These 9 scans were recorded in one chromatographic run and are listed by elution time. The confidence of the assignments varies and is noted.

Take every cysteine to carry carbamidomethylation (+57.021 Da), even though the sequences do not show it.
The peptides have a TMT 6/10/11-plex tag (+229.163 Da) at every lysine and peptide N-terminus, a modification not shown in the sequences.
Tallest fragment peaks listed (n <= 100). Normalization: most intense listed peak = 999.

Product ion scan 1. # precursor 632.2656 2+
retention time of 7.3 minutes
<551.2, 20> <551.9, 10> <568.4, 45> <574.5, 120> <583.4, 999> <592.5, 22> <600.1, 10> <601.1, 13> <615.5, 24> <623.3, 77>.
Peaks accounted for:
m/z 551.2: y4
m/z 583.4: p-H3PO4(2+)
m/z 615.5: b4-H3PO4
m/z 623.3: p-H2O(2+)
Proposed peptide: TQS[Phospho]SSCER
Confidence: 20%
Lower-ranked matches: TQSS[Phospho]SCER 20%; T[Phospho]QSSSCER 15%

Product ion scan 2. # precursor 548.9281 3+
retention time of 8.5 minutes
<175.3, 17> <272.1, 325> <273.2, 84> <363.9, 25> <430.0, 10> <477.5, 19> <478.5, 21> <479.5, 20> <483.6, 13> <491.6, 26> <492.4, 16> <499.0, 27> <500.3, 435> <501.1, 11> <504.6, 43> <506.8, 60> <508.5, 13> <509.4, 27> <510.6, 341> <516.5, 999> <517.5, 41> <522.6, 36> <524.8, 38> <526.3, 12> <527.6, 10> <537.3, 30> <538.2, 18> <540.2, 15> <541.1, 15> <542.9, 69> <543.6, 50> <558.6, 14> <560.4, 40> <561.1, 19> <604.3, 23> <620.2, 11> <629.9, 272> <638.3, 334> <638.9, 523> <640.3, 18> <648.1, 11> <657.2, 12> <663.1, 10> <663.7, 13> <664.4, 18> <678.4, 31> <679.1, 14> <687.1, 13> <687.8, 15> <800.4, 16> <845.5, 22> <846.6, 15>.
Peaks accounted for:
m/z 272.1: y2
m/z 516.5: p-H3PO4(3+)
m/z 560.4: b9(2+)
m/z 638.3: b11-H3PO4(2+)
m/z 678.4: b11-H2O(2+)
m/z 845.5: b7
m/z 846.6: b7+i
Proposed peptide: SPGSVSTHHSS[Phospho]PR
Confidence: 95%
Elemental formula: C62[13C]4H107N21[15N]O25P

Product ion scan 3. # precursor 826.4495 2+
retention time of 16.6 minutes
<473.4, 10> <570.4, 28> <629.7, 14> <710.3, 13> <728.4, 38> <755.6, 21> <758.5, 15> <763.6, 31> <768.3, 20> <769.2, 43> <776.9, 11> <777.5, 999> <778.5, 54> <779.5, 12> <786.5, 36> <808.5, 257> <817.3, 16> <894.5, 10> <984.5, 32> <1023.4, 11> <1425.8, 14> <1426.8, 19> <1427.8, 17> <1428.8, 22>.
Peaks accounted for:
m/z 473.4: y2
m/z 570.4: b3-H3PO4
m/z 777.5: p-H3PO4(2+)
m/z 894.5: b5
m/z 984.5: y6
Proposed peptide: TRT[Phospho]PEERPK
Confidence: 80%
Lower-ranked matches: T[Phospho]RTPEERPK 15%

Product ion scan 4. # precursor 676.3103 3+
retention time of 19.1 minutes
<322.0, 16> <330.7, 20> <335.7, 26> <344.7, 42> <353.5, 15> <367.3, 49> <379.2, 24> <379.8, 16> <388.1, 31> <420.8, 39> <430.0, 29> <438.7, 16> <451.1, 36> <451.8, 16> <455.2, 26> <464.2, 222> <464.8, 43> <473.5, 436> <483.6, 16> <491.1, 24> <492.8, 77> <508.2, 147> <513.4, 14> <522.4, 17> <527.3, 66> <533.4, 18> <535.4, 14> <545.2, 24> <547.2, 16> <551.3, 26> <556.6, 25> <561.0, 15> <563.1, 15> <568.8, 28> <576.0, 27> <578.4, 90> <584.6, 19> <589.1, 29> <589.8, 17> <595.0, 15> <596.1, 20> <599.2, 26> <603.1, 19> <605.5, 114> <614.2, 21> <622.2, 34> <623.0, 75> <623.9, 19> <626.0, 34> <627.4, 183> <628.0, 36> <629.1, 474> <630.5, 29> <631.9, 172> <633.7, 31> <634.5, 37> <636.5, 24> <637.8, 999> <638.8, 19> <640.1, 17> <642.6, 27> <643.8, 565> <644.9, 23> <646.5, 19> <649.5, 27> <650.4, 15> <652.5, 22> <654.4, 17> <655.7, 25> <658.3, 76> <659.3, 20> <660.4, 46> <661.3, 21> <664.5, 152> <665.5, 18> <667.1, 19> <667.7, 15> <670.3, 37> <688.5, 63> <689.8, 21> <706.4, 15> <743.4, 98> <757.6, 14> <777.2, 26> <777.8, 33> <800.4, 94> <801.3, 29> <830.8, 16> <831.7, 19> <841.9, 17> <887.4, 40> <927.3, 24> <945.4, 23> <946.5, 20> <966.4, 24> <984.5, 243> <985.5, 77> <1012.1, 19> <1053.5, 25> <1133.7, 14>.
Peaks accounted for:
m/z 367.3: b1
m/z 464.2: b2
m/z 473.5: b7-H3PO4(2+)
m/z 527.3: y11-H3PO4(2+)
m/z 551.3: b3
m/z 605.5: b9-H2O(2+)
m/z 643.8: p-H3PO4(3+)
m/z 689.8: y14-H3PO4(2+)
m/z 743.4: y7
m/z 800.4: y8
m/z 801.3: y8+i
m/z 887.4: y9
m/z 945.4: b7-H3PO4
m/z 984.5: y10
m/z 985.5: y10+i
m/z 1053.5: y11-H3PO4
Proposed peptide: HPSHSTS[Phospho]PSGPGDEVAR
Confidence: 98%
Elemental formula: C78[13C]4H129N25[15N]O32P | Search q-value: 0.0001

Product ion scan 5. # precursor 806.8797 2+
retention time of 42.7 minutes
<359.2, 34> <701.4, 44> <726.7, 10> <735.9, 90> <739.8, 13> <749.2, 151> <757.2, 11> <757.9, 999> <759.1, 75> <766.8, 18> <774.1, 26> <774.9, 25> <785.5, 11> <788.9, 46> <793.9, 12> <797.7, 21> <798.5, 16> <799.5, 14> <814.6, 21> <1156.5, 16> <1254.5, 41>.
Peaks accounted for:
m/z 359.2: b1
m/z 701.4: y7
m/z 757.9: p-H3PO4(2+)
m/z 797.7: p-H2O(2+)
m/z 814.6: b6-H3PO4
m/z 1156.5: y12-H3PO4
m/z 1254.5: y12
Proposed peptide: EPS[Phospho]TTSGGGQLNR
Confidence: 20%
Lower-ranked matches: EPSTTS[Phospho]GGGQLNR 15%; EPST[Phospho]TSGGGQLNR 15%; EPSTT[Phospho]SGGGQLNR 10%

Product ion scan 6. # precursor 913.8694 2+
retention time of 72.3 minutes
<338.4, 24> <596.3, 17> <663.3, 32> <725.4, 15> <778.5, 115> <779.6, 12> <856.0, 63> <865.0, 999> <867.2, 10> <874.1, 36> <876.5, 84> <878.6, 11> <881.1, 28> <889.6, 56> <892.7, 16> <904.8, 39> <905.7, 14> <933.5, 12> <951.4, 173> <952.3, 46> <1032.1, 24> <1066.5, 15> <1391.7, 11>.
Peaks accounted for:
m/z 338.4: y2
m/z 596.3: y4
m/z 663.3: b5-H3PO4
m/z 725.4: y5
m/z 778.5: b6-H3PO4
m/z 779.6: b6-H3PO4+i
m/z 865.0: p-H3PO4(2+)
m/z 876.5: b6
m/z 904.8: p-H2O(2+)
m/z 933.5: y7-H2O
m/z 951.4: y7
m/z 952.3: y7+i
m/z 1066.5: y8
m/z 1391.7: b11-H3PO4
Proposed peptide: GSYGS[Phospho]DPEEEEYR
Confidence: 60%
Lower-ranked matches: GS[Phospho]YGSDPEEEEYR 25%

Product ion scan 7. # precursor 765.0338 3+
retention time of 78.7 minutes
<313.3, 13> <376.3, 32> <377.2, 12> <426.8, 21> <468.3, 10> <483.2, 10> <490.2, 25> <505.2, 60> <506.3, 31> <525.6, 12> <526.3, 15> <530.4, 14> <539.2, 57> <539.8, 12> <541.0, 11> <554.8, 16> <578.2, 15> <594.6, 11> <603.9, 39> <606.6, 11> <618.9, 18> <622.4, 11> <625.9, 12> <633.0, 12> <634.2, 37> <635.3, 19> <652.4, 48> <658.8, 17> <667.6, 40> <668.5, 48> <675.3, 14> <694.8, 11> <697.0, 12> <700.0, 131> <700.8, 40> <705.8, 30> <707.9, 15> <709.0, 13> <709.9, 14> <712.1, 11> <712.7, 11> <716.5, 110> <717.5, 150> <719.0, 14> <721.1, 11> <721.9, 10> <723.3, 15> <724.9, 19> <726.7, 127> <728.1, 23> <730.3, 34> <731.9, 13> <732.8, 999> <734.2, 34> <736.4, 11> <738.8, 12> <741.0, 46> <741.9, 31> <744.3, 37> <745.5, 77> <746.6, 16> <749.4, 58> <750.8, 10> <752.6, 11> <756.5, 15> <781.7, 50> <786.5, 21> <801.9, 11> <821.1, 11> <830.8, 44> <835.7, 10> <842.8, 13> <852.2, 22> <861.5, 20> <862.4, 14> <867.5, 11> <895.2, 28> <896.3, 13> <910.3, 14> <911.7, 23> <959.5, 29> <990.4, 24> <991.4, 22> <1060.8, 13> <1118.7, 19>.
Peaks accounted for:
m/z 376.3: y1
m/z 426.8: b5(2+)
m/z 505.2: y2
m/z 634.2: y3
m/z 635.3: y3+i
m/z 652.4: b9(2+)
m/z 667.6: b10-H3PO4(2+)
m/z 716.5: b10(2+)
m/z 717.5: b11-H3PO4(2+)
m/z 732.8: p-H3PO4(3+)
m/z 744.3: y4-H2O
m/z 852.2: b5
m/z 959.5: b14(2+)
m/z 990.4: y6
Proposed peptide: RGT[Phospho]VEGS[Phospho]VQEVQEEK
Confidence: 99%
Elemental formula: C84[13C]8H157N23[15N]2O38P2 | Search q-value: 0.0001

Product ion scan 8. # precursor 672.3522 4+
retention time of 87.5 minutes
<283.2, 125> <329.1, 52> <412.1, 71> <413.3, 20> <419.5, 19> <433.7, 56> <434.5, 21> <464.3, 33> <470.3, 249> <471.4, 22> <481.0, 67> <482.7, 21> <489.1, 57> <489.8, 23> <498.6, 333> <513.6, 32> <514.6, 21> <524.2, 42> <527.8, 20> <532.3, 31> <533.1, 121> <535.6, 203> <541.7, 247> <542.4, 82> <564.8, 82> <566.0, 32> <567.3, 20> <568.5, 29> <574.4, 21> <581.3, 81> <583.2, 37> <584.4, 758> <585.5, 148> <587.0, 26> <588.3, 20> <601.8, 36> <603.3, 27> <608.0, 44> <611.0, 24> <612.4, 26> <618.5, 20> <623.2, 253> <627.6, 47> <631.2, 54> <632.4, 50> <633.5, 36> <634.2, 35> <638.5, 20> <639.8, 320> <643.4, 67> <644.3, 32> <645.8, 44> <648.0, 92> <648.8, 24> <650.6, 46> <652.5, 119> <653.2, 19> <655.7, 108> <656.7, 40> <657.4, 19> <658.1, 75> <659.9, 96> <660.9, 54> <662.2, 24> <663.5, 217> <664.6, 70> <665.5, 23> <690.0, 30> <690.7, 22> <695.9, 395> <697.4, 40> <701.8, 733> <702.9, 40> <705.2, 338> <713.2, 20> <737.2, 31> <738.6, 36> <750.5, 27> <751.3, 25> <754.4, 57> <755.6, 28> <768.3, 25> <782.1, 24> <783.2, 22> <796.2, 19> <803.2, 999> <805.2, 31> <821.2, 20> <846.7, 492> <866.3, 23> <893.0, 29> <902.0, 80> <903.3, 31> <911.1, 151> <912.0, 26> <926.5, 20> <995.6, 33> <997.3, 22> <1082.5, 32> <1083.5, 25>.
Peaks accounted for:
m/z 329.1: b1
m/z 470.3: y4
m/z 471.4: y4+i
m/z 498.6: b8(2+)
m/z 535.6: y12(3+)
m/z 564.8: y13(3+)
m/z 581.3: b10-H2O(2+)
m/z 584.4: b4
m/z 585.5: b4+i
m/z 639.8: b11(2+)
m/z 648.0: p-H3PO4(4+)
m/z 663.5: b5-H2O or y16-H2O(3+)
m/z 695.9: y10-H2O(2+) or y17-H2O(3+)
m/z 701.8: y17(3+)
m/z 705.2: y10(2+)
m/z 803.2: y12(2+)
m/z 846.7: y13(2+)
m/z 902.0: y14-H2O(2+)
m/z 911.1: y14(2+)
m/z 995.6: b8
m/z 1082.5: b9
m/z 1083.5: b9+i
Proposed peptide: VPSAPGQESPVPDTKST[Phospho]PPTR
Confidence: 75%
Lower-ranked matches: VPSAPGQESPVPDT[Phospho]KSTPPTR 10%; VPSAPGQESPVPDTKS[Phospho]TPPTR 10%

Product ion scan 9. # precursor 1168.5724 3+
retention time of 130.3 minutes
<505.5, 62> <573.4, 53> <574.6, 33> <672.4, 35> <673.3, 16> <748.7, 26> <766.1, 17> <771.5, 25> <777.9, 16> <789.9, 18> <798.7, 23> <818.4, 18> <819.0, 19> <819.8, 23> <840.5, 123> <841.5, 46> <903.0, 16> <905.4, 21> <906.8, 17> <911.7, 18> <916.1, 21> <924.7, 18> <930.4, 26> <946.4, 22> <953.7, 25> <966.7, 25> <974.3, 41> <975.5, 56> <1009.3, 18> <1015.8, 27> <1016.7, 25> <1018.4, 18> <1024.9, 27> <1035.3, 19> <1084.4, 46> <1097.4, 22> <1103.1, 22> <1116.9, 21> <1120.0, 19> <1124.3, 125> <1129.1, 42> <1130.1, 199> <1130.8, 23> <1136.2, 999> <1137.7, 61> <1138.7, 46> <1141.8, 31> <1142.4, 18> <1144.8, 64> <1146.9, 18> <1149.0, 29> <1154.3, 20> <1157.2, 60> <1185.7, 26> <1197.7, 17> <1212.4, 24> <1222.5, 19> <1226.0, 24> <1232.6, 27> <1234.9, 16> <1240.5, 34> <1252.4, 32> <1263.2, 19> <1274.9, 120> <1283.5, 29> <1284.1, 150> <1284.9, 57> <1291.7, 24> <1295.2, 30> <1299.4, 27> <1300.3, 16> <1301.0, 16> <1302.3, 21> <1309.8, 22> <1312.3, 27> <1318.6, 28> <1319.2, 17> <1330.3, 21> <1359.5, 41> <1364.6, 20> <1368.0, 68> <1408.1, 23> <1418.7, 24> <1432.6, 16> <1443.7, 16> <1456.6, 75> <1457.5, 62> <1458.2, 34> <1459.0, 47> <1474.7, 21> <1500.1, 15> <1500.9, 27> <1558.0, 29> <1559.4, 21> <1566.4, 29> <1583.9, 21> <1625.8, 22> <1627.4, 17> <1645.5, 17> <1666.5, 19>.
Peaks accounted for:
m/z 573.4: b3
m/z 672.4: b4
m/z 673.3: b4+i
m/z 771.5: b5
m/z 840.5: b6-H3PO4
m/z 1136.2: p-H3PO4(3+)
m/z 1232.6: b9-H2O
m/z 1274.9: y22-H2O(2+)
m/z 1284.1: y22(2+)
m/z 1418.7: b11-H2O
m/z 1456.6: y10
m/z 1457.5: y10+i
m/z 1583.9: b14-H3PO4
Proposed peptide: TLEVVS[Phospho]PSQSVTGSAGHTPYYQSPTDEK
Confidence: 80%

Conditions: Species: Mus musculus. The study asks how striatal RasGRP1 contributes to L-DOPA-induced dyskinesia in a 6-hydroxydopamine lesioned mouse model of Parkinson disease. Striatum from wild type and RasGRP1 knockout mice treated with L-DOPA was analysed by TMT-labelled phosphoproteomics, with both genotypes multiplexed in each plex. Sample conditions: material: striatum; treatment: L-DOPA; extract: phosphopeptide enrichment (Fe-NTA). For digestion, trypsin was used. The mass spectrometer used was Orbitrap Fusion, with CID as the fragmentation method. Fragment tolerance: 0.5 m/z.